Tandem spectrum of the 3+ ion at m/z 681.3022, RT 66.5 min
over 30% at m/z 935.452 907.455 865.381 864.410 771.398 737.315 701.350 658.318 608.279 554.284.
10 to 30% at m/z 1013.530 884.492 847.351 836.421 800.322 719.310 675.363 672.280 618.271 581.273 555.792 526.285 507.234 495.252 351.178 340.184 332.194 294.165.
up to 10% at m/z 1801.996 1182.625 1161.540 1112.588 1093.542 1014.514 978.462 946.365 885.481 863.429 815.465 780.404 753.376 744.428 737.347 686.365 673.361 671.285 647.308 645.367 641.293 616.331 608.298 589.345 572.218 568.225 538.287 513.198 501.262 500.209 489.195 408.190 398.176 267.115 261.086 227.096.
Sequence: MYYNVEYTIQETTC[+57.0215]AR
Confidence in the match: 0.99
Other candidates: none
Molecular formula: C88H132N22O30S2
Theoretical neutral mass: 2040.8921 Da
Precursor mass error: -3.6 ppm
Neutral mass: 2040.885 Da
Residues whose order the peaks leave open: M1-N4, Y7-T8, T13-R16
Peaks accounted for: y4 (507.234), y5 (608.279), y6 (737.315), y7 (865.381), y8 (978.462), b4 (572.218), b5 (671.285), b6 (800.322), y6-H2O (719.310), b7-NH3 (946.365), a2 (267.115)

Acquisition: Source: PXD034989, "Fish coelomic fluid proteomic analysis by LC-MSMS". The digestion used trypsin. The instrument was timsTOF Pro.